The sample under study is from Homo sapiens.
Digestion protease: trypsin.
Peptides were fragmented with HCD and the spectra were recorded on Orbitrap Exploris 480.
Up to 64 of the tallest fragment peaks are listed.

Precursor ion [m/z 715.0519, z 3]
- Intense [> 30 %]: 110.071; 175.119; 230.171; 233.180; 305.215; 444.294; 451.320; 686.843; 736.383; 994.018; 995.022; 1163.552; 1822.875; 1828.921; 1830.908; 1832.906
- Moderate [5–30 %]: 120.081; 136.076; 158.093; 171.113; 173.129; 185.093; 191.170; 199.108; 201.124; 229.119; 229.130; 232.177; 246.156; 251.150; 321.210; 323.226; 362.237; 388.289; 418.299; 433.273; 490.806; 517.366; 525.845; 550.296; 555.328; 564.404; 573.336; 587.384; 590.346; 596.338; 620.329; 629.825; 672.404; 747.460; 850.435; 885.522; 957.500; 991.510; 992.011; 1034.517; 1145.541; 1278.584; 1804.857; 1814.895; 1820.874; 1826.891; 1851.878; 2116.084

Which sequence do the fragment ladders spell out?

The precursor at m/z 715.0519 with charge 3+ has a neutral mass of 2142.134 Da.

In the y series, reading runs from the C-terminus and begins at water plus a proton (19.018):
y1 175.119: +156.101 = R
y2 246.156: +71.037 = A
y4 444.294: +198.138 = perhaps V + V
y5 573.336: +129.042 = E
y6 672.404: +99.068 = V
y8 885.522: +213.118 = a gap, perhaps G + R, or N + V
y9 1034.517: +148.995 = C(+45.99)
y10 1163.552: +129.035 = E
y11 1278.584: +115.032 = D
MH+ minus the last y ion: 864.56 = a gap, perhaps K(+304.21) + Q, after taking off the terminal +304.21

Stepping through the b ions from the N-terminus, beginning from a proton (1.007):
b1 362.237: +361.230 = G with the terminal +304.21
b2 433.273: +71.036 = A

From b 433.273, y 1278.584 and the neutral mass: 432.29 = K(+304.21)

Result: [+304.2071]-GAK[+304.2071]DEC[+45.9877](213.118 Da)VE(198.138 Da)AR, incomplete where a mass is shown.

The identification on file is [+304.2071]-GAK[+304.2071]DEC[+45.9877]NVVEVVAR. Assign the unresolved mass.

- NV: calculated 213.111, observed 213.118
- VV: calculated 198.137, observed 198.138
Calculated mass 2142.142 Da; observed 2142.134 Da.

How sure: 99%
Assignments:
158.093 y1-NH3
175.119 y1
229.130 y2-NH3
246.156 y2
305.215 cleaved tag
362.237 b1
433.273 b2
444.294 y4
490.806 b4 2+
555.328 b5 2+
573.336 y5
629.825 b6 2+
672.404 y6
686.843 b7 2+
736.383 b8 2+
850.435 b10 2+
885.522 y8
1034.517 y9
1145.541 y10-H2O
1163.552 y10
1278.584 y11